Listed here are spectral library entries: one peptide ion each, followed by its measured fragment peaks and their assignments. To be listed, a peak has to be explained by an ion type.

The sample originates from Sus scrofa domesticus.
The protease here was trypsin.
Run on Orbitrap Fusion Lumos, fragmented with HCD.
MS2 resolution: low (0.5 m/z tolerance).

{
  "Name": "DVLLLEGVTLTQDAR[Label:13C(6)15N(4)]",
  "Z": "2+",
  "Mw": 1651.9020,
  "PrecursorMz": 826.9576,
  "mz_array": [187.02, 215.09, 256.23, 328.22, 441.21, 554.35, 600.08, 769.34, 797.33, 814.33, 913.52, 970.38, 971.44, 1099.43, 1100.37, 1212.46, 1325.52],
  "intensity_array": [19, 46, 18, 85, 46, 24, 31, 23, 19, 98, 26, 100, 34, 65, 35, 25, 24],
  "annotation": ["a2", "b2", "y2", "b3", "b4", "b5", "y5", "y14(2+)", "y7-NH3", "y7", "y8", "y9", "y9 isotope", "y10", "y10 isotope", "y11", "y12"]
}
Posterior probability: 99%

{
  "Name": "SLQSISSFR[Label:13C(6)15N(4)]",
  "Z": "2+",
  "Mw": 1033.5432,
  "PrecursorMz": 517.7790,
  "mz_array": [120.06, 173.17, 183.02, 185.13, 201.19, 329.09, 416.20, 419.12, 506.18, 616.30, 619.23, 620.20, 706.22, 707.26, 816.31, 817.31, 834.40, 835.44],
  "intensity_array": [15, 100, 8, 15, 46, 11, 12, 15, 52, 11, 37, 11, 90, 25, 12, 23, 80, 22],
  "annotation": ["F immonium", "a2", "b2-H2O", "y1", "b2", "b3", "b4", "y3", "y4", "b6", "y5", "y5 isotope", "y6", "y6 isotope", "y7-H2O", "y7-NH3", "y7", "y7 isotope"]
}
Posterior probability: 99%

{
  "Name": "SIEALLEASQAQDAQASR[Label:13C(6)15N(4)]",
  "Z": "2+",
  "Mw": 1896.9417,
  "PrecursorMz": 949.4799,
  "mz_array": [173.12, 201.16, 330.26, 343.22, 383.15, 401.30, 402.23, 471.20, 496.28, 514.27, 515.16, 542.17, 599.24, 627.23, 657.20, 756.29, 785.31, 839.30, 856.39, 857.27, 984.35, 985.37, 1053.42, 1071.40, 1072.37, 1142.41, 1143.43, 1271.51, 1272.53, 1384.55, 1385.56],
  "intensity_array": [26, 18, 36, 25, 31, 52, 17, 26, 36, 45, 19, 21, 17, 20, 28, 28, 32, 17, 57, 34, 40, 19, 19, 100, 57, 80, 47, 76, 53, 60, 37],
  "annotation": ["a2", "b2", "b3", "y3", "b4-H2O", "b4", "b4 isotope", "y4", "b5-H2O", "b5", "b5 isotope", "y5", "a6", "b6", "y6", "b7", "y7", "y8-NH3", "y8", "y8 isotope", "y9", "y9 isotope", "y10-H2O", "y10", "y10 isotope", "y11", "y11 isotope", "y12", "y12 isotope", "y13", "y13 isotope"]
}
Posterior probability: 99%

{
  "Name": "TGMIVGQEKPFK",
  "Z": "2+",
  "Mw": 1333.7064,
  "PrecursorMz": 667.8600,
  "mz_array": [130.14, 147.14, 159.10, 290.15, 375.21, 391.19, 403.22, 474.20, 502.21, 503.21, 519.27, 523.33, 588.95, 617.43, 776.29, 816.27, 833.40, 834.43, 932.41, 933.46, 1045.43, 1046.50],
  "intensity_array": [8, 8, 6, 49, 26, 19, 29, 36, 100, 42, 7, 14, 10, 12, 6, 7, 76, 36, 74, 36, 22, 13],
  "annotation": ["y1-NH3", "y1", "b2", "b3", "a4", "y3", "b4", "a5", "b5", "b5 isotope", "y4", "y9(2+)", "y10(2+)", "y11(2+)", "y6", "b8", "y7", "y7 isotope", "y8", "y8 isotope", "y9", "y9 isotope"]
}
Posterior probability: 99%

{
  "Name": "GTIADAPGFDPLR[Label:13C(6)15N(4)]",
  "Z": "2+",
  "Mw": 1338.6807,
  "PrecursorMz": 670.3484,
  "mz_array": [159.05, 185.11, 254.15, 272.15, 325.13, 343.20, 395.25, 396.10, 406.13, 440.11, 441.78, 501.29, 510.31, 511.15, 529.32, 714.24, 715.27, 811.35, 812.39, 882.45, 883.35, 997.38, 998.37, 1068.41, 1069.47],
  "intensity_array": [5, 9, 31, 8, 6, 7, 22, 5, 9, 6, 4, 4, 7, 16, 10, 10, 5, 100, 41, 32, 14, 39, 18, 35, 19],
  "annotation": ["b2", "y1", "b3-H2O", "b3", "b4-H2O", "b4", "y3", "y3 isotope", "y7(2+)", "b5-H2O", "y8(2+)", "a6", "y4", "b6-H2O", "b6", "y6", "y6 isotope", "y7", "y7 isotope", "y8", "y8 isotope", "y9", "y9 isotope", "y10", "y10 isotope"]
}
Posterior probability: 99%